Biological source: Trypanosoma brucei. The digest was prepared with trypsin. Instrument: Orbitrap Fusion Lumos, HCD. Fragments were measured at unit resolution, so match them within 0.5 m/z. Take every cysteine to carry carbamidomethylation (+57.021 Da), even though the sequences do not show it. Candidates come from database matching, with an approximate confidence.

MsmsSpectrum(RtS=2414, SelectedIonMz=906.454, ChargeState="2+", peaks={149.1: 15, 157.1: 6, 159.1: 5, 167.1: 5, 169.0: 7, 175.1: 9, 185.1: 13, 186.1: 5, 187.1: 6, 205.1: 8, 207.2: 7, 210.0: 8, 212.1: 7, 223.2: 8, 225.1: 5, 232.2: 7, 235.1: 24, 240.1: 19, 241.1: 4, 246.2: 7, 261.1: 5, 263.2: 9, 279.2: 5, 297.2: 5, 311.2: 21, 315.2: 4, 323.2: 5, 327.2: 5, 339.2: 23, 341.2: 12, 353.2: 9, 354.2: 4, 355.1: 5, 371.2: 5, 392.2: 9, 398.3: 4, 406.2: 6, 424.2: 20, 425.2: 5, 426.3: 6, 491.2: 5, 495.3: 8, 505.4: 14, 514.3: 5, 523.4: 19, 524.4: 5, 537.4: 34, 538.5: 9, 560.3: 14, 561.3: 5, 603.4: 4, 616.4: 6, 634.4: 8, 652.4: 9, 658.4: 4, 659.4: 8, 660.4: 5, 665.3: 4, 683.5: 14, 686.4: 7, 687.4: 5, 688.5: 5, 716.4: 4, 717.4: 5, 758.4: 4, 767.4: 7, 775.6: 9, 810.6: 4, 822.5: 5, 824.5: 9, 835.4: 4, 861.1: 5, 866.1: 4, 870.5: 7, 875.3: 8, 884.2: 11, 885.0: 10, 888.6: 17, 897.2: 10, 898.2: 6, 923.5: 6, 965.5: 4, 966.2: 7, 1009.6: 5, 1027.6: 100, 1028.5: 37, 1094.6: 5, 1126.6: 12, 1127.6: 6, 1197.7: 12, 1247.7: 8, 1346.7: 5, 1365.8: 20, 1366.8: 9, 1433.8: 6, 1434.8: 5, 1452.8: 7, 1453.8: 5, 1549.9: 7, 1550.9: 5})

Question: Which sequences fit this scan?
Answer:
1) VYPSPAAVPYDDPVHGK [99%]

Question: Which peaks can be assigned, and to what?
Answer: 341.2: y3 +HGK; 537.4: y5 +PV; 652.4: y6 +D; 767.4: y7 +D; 1027.6: y9 +PY; 514.3: y9^2; 1126.6: y10 +V; 1197.7: y11 +A; 1365.8: y13 +PA; 683.5: y13^2; 1452.8: y14 +S; 1549.9: y15 +P; 775.6: y15^2; 263.2: b2 +VY; 686.4: b7; 187.1: y2-NH3; 323.2: y3-H2O; 634.4: y6-H2O; 1009.6: y9-H2O; 505.4: y9-H2O^2; 235.1: a2; 658.4: a7; 1247.7: a12; 538.5: y5 iso1; 1028.5: y9 iso1; 1127.6: y10 iso1; 1366.8: y13 iso1; 1550.9: y15 iso1

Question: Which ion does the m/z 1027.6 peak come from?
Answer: The ion at m/z 1027.6 is y9, corresponding to the last 9 residues (PYDDPVHGK), charge 1+.

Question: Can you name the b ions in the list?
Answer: b2 and b7.